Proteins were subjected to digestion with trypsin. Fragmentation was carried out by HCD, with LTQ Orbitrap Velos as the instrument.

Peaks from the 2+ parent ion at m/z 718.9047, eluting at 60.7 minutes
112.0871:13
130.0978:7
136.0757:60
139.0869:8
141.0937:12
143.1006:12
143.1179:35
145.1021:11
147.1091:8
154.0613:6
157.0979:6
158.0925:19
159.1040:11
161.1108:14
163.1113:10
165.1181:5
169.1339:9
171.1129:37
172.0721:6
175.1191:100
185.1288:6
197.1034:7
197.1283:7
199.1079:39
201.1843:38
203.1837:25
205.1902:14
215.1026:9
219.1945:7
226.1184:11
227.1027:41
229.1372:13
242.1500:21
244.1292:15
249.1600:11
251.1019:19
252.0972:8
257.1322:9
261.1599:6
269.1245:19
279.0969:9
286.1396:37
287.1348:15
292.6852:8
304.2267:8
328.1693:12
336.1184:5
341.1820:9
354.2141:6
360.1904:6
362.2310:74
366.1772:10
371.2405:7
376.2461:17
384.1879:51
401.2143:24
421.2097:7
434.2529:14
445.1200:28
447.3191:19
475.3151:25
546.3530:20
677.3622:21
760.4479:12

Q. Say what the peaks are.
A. 112.0871 imm(R-NH3) | 136.0757 imm(Y) | 143.1179 internal AV-CO | 158.0925 y1-NH3 | 171.1129 internal AV | 175.1191 y1 | 185.1288 internal IA | 199.1079 internal PE-CO | 215.1026 internal VD | 227.1027 internal PE | 251.1019 internal DY-CO | 279.0969 internal DY | 286.1396 internal AVD | 287.1348 y2-NH3 | 362.2310 b1 | 384.1879 y3-NH3 | 401.2143 y3 | 447.3191 a2 | 475.3151 b2 | 546.3530 b3 | 677.3622 y5 | 760.4479 b5

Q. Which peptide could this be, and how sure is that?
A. (itraq8)-GIAVDYLPER [0.99]

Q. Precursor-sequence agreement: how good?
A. Compared with the calculated m/z (718.9062), the error amounts to -2.0 ppm.